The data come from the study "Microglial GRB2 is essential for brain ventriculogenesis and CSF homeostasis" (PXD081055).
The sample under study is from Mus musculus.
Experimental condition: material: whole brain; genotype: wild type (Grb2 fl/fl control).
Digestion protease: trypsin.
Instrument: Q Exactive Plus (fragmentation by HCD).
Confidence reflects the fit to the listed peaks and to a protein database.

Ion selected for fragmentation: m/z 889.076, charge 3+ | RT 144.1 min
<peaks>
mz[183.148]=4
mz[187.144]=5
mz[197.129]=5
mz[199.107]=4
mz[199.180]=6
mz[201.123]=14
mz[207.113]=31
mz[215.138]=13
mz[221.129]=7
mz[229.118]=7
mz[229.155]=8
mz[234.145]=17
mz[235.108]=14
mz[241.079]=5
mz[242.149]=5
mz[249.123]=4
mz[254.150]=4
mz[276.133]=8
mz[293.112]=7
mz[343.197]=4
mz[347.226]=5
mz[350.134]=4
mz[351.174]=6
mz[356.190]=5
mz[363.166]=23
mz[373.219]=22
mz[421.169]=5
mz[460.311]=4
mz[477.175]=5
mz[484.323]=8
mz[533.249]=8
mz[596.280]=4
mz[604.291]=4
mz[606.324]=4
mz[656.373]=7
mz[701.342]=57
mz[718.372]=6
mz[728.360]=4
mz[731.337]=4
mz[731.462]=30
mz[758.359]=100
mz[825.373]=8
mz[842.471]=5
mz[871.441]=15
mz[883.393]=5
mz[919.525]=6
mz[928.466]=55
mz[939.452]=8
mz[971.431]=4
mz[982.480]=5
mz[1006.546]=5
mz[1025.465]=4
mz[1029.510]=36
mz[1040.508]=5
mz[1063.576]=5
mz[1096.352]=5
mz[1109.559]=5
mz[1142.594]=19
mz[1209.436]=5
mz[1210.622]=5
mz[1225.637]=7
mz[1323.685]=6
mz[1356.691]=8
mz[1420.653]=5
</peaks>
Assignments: 373.219 is y3+; 533.249 is y4+; 604.291 is y5+; 701.342 is y6+; 351.174 is y6++; 758.359 is y7+; 871.441 is y8+; 928.466 is y9+; 1029.510 is y10+; 1142.594 is y11+; 1420.653 is y13+; 235.108 is b2+; 363.166 is b3+; 825.373 is b7+; 356.190 is y3-NH3+; 1225.637 is y12-CH4SO+; 207.113 is a2+; 883.393 is precursor-NH3+++; 187.144 is int. LT-CO; 197.129 is int. LT-H2O; 199.107 is int. PT; 201.123 is int. DI-CO; 215.138 is int. LT; 229.118 is int. DI; 276.133 is int. FQ; 293.112 is int. YE; 350.134 is int. YAD; 421.169 is int. YEQ
Leading candidate: SFQYADIYEQMM[+15.9949]LTGLGPAC[+57.0215]PTR - low; SFQYADIYEQM[+15.9949]MLTGLGPAC[+57.0215]PTR - low
Protein match: Microtubule-associated protein 1A (Map1a, Q9QYR6)
Protein positions: 1935-1957
Species: Mus musculus